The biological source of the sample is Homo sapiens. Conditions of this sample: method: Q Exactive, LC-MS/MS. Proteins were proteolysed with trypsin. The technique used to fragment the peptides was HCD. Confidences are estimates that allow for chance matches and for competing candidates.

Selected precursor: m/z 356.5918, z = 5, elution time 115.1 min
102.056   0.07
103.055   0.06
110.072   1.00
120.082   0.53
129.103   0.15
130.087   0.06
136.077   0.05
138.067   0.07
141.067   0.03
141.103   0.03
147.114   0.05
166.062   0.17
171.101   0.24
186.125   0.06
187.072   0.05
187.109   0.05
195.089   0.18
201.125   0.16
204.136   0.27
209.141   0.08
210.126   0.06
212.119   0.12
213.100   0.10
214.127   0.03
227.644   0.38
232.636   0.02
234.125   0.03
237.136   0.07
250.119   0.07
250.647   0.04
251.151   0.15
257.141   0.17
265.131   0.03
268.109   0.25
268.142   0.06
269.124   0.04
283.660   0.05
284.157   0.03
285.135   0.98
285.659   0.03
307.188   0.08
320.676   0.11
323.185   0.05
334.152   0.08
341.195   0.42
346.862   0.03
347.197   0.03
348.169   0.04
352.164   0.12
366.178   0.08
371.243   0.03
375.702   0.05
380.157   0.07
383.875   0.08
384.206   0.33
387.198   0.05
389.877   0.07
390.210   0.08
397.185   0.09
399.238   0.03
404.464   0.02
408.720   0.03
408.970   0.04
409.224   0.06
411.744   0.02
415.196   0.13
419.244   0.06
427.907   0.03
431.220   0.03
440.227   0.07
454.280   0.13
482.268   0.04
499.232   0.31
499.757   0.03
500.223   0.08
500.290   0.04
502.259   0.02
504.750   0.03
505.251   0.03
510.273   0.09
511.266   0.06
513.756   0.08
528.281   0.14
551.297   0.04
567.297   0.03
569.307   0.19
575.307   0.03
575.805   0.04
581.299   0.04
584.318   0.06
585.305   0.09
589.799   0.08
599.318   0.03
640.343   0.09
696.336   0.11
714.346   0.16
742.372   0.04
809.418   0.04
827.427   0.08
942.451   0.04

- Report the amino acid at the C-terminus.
  K = lysine.

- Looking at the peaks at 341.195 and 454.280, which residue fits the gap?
  A residue mass of 113.084, that of leucine or isoleucine (L/I), matches the observed gap of 113.085.

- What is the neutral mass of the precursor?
  Multiplying (m/z − 1.00728) by 5 gives a neutral mass of 1777.923 Da.

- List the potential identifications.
  FHVDLERELADLHGK (confidence 0.99)

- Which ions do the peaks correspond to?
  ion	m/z
y1	147.114
y2	204.136
y3	341.195
y3++	171.101
y4	454.280
y4++	227.644
y5	569.307
y6	640.343
y6++	320.676
y9+++	346.862
y10++	584.318
y10+++	389.877
b2	285.135
b3	384.206
b4	499.232
b4++	250.119
b8++	513.756
y1-H2O	129.103
y1-NH3	130.087
y2-H2O	186.125
y2-NH3	187.109
y3-H2O	323.185
y5-H2O	551.297
y10-H2O++	575.307
y10-NH3++	575.805
b7-H2O++	440.227
b8-H2O++	504.750
a2	257.141
int AD	187.072
int HG	195.089
int HV-CO	209.141
int HV	237.136
int LH	251.151
int HVD	352.164
int DLH	366.178
int ERE-H2O	397.185
int LER	399.238
int ERE	415.196
int LERE	528.281
E immonium	102.056
H immonium	110.072
F immonium	120.082
y9+++ isotope	347.197
y10+++ isotope	390.210
b8-H2O++ isotope	505.251

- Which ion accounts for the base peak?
  m/z: 110.072 | Ion: H immonium | Description: the immonium ion of histidine

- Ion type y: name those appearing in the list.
  y1, y2, y3, y4, y5, y6, y9 and y10.